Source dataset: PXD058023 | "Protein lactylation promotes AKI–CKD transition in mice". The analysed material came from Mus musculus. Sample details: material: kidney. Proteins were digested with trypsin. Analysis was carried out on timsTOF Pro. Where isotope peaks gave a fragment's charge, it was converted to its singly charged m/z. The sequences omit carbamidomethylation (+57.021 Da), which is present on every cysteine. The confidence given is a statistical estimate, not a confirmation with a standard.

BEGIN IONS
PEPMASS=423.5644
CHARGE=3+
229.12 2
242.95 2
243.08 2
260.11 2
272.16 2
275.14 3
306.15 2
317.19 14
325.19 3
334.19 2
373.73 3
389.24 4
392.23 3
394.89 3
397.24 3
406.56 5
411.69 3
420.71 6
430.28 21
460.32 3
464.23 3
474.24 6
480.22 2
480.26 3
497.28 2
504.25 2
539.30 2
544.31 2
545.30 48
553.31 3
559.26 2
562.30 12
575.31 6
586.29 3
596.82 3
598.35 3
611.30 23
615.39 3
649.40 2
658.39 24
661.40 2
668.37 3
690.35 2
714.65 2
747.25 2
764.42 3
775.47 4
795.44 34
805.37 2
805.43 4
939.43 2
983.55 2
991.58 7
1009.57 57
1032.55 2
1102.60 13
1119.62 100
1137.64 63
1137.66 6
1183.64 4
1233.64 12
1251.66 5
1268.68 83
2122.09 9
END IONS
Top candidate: MQK[hydroxyisobutyryl]HLDLAAR
Estimated confidence: strong, 90%
Lower-ranked matches: none
PTMs: hydroxyisobutyrylation on K3; Molecular formula: C54H93N17O16S; Theoretical neutral mass: 1267.6707 Da; Error: +0.5 ppm; Intensity explained: 73%; Backbone bonds with an ion: 7 of 9; Species: Mus musculus
Peak annotations: 317.19 -> y3; 430.28 -> y4; 545.30 -> y5; 658.39 -> y6; 795.44 -> y7; 1009.57 -> y8; 1137.64 -> y9; 260.11 -> b2; 474.24 -> b3; 611.30 -> b4; 306.15 -> b4++; 1119.62 -> y9-H2O; 243.08 -> b2-NH3; 411.69 -> b6-NH3++; 1268.68 -> precursor; 480.26 -> int. QK[hydroxyisobutyryl]H